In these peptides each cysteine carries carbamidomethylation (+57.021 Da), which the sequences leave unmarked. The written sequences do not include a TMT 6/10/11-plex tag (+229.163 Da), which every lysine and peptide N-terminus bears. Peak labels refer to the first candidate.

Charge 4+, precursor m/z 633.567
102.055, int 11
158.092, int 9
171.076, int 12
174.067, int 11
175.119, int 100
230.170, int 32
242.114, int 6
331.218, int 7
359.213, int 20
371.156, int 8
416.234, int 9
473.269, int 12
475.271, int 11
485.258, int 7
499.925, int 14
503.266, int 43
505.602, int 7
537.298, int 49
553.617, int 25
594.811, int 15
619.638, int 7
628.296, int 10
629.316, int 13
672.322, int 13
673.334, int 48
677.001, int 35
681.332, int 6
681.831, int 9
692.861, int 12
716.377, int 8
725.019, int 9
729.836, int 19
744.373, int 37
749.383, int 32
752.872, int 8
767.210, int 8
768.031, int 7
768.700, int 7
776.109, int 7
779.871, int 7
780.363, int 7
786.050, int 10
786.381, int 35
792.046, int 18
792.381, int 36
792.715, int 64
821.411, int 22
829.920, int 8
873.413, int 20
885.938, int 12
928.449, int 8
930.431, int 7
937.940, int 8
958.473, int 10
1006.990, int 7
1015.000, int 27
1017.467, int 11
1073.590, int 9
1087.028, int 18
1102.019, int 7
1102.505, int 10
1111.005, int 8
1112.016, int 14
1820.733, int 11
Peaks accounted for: 175.119 -> y1, 473.269 -> y7++, 1073.590 -> y9, 537.298 -> y9++, 594.811 -> y10++, 505.602 -> y13+++, 829.920 -> y15++, 553.617 -> y15+++, 958.473 -> y18++, 1015.000 -> y19++, 677.001 -> y19+++, 1087.028 -> y21++, 725.019 -> y21+++, 359.213 -> b1, 416.234 -> b2, 503.266 -> b3, 673.334 -> b5, 744.373 -> b6, 873.413 -> b7, 930.431 -> b8, 1017.467 -> b9, 672.322 -> b12++, 729.836 -> b13++, 786.381 -> b21+++, 158.092 -> y1-NH3, 692.861 -> y12-NH3++, 749.383 -> y13-NH3++, 821.411 -> y15-NH3++, 885.938 -> y16-NH3++, 485.258 -> b3-H2O, 331.218 -> a1, 475.271 -> a3, 716.377 -> a6, 629.316 -> precursor-NH3++++, 171.076 -> internal-P(+15.99)G, 242.114 -> internal-P(+15.99)GA, 371.156 -> internal-P(+15.99)GAE, 102.055 -> imm E, 230.170 -> whole tag
Leading candidate: EGSP(+15.99)GAEGSP(+15.99)GRDGAP(+15.99)GAKGDR - 0.75 or other - 0.25
Measured neutral mass: 2530.239 Da

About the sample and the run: The analysed material came from Mus musculus. Sample conditions: strain: C57BL/6 background; material: tibialis anterior muscle; health: mixed: healthy and Duchenne muscular dystrophy models; time: 16 weeks of age; multiplexed genotypes: wild type, mdx, mdx52 (3 mice each). Digestion protease: trypsin. MS/MS on Q Exactive, fragmentation by HCD.